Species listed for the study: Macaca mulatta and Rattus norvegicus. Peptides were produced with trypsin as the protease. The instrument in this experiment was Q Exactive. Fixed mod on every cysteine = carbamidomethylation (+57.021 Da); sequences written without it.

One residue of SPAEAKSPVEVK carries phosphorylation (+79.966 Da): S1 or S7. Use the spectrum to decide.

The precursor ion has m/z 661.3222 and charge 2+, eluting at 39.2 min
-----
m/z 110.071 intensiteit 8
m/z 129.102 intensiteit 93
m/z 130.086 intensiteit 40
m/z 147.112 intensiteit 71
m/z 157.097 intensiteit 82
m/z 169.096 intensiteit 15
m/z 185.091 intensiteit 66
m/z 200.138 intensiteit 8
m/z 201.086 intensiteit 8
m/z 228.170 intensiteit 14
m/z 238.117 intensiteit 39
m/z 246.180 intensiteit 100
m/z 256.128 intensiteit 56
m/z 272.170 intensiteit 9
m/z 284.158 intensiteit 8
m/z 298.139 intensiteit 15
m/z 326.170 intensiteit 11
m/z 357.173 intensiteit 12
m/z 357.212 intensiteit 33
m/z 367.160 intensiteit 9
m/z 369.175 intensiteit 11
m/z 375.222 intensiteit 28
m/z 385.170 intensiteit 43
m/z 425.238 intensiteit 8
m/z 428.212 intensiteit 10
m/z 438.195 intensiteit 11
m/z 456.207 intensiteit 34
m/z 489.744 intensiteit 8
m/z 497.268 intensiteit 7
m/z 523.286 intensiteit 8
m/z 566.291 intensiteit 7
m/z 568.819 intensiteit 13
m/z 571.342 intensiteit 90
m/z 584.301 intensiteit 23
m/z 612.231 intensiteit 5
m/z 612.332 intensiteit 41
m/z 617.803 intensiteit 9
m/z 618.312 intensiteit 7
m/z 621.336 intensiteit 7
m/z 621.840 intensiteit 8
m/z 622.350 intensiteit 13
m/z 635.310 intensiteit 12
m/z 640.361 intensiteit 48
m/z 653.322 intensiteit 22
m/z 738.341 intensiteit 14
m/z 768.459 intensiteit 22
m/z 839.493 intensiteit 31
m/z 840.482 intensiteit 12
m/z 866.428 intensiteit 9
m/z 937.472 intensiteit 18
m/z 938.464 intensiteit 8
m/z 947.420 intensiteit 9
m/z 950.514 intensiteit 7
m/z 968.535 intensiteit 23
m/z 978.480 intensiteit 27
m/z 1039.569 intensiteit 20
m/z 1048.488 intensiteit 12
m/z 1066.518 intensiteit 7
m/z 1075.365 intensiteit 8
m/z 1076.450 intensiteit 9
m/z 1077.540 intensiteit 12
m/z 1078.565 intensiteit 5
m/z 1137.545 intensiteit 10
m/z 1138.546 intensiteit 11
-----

It sits on S7: SPAEAKS(+79.97)PVEVK. S7, not S1, is consistent with b_2 at 185.091, b_3 at 256.128 and b_4 at 385.170.

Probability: 99%
Annotated peaks: 147.112 y_1, 246.180 y_2, 375.222 y_3, 571.342 y_5, 738.341 y_6, 866.428 y_7, 937.472 y_8, 1066.518 y_9, 1137.545 y_10, 617.803 y_11^2, 185.091 b_2, 256.128 b_3, 385.170 b_4, 456.207 b_5, 584.301 b_6, 947.420 b_9, 129.102 y_1-18, 130.086 y_1-17, 228.170 y_2-18, 357.212 y_3-18, 640.361 y_6-98, 768.459 y_7-98, 839.493 y_8-98, 968.535 y_9-98, 1039.569 y_10-98, 568.819 y_11-98^2, 238.117 b_3-18, 367.160 b_4-18, 438.195 b_5-18, 566.291 b_6-18, 653.322 b_7-98, 978.480 b_10-98, 489.744 b_10-98^2, 157.097 a_2, 357.173 a_4, 428.212 a_5, 612.332 precursor-98^2, 169.096 internal-PA, 200.138 internal-AK, 201.086 internal-AE, 298.139 internal-PAE, 326.170 internal-PVE, 369.175 internal-PAEA, 425.238 internal-PVEV, 497.268 internal-PAEAK, 1138.546 y_10+i